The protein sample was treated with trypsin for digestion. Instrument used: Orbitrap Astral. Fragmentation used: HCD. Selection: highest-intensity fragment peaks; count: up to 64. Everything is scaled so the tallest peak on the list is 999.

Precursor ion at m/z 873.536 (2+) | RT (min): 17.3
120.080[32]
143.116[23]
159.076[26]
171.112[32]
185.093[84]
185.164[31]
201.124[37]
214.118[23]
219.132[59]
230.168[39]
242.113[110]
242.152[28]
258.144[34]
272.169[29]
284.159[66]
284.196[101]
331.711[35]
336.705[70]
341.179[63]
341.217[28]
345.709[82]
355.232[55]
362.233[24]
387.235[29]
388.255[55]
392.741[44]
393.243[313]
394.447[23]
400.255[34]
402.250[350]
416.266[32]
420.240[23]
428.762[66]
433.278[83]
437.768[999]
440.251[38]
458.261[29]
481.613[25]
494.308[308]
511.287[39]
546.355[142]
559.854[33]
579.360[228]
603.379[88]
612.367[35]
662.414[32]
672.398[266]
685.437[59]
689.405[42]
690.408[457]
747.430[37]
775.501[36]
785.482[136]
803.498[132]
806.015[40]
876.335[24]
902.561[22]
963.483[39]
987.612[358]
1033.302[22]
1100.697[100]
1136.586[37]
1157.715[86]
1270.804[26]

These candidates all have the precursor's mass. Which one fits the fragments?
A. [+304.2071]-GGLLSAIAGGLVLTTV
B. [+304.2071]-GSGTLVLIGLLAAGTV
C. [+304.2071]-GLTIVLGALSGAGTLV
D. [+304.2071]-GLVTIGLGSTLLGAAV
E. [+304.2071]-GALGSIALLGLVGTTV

[+304.2071]-GALGSIALLGLVGTTV, option E.

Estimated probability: 0.99
Labelled peaks: 201.124 y2-H2O+, 219.132 y2+, 258.144 internal LGS, 284.196 internal LLG, 355.232 internal ALLG, 362.233 b1+, 433.278 b2+, 458.261 y5-H2O+, 546.355 b3+, 603.379 b4+, 662.414 a5+, 672.398 b5-H2O+, 690.408 b5+, 775.501 a6+, 785.482 b6-H2O+, 803.498 b6+, 987.612 b8+, 1100.697 b9+, 1157.715 b10+, 1270.804 b11+